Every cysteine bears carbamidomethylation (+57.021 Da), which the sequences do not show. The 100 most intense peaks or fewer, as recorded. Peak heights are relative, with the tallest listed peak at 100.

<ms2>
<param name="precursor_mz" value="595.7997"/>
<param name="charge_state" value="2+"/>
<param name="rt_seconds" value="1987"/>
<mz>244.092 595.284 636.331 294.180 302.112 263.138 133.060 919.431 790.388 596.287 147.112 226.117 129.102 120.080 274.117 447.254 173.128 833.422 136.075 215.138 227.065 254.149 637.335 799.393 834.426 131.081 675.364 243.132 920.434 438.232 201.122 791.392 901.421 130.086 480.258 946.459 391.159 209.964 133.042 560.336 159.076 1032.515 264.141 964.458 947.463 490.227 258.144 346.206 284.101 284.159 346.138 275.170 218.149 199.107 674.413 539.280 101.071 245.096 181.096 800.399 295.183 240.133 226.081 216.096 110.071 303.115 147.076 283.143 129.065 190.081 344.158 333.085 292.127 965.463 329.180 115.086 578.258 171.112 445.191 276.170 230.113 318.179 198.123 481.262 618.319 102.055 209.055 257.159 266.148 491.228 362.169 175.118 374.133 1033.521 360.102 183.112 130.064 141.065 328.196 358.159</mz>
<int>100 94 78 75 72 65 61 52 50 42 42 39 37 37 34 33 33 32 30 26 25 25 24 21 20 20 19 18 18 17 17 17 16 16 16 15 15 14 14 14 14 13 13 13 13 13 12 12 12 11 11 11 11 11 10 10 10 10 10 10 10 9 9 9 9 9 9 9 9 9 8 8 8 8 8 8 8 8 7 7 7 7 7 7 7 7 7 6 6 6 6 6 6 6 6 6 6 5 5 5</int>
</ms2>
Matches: {"ASLEDDITQAK": "99%"}
Modified residues: none
Formula: C49H83N13O21
Monoisotopic mass: 1189.5826 Da
Bond coverage: 9 of 10
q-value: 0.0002
From protein: Leucine zipper transcription factor-like protein 1 (LOC116298142, A0A6P8IBW7)
Precursor neutral mass: 1189.585 Da
Interpreted peaks:
919.431 y(8)
790.388 y(7)
147.112 y(1)
129.102 y(1)-H2O
447.254 y(4)
254.149 b(3)-H2O
131.081 a(2)
675.364 y(6)
920.434 y(8) 13C
201.122 y(2)-NH3
791.392 y(7) 13C
901.421 y(8)-H2O
130.086 y(1)-NH3
560.336 y(5)
159.076 b(2)
1032.515 y(9)
346.206 y(3)
218.149 y(2)
101.071 immonium Q
329.180 y(3)-NH3
445.191 internal SLED
102.055 immonium E
1033.521 y(9) 13C
360.102 internal EDD
141.065 b(2)-H2O
328.196 y(3)-H2O
358.159 internal LED

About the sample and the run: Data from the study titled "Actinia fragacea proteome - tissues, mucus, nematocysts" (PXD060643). Sample origin: Actinia fragacea. Recorded for this sample: extract: SDT buffer protein extract, trypsin digest. The proteins were cleaved with trypsin. The mass spectrometer was Q Exactive HF.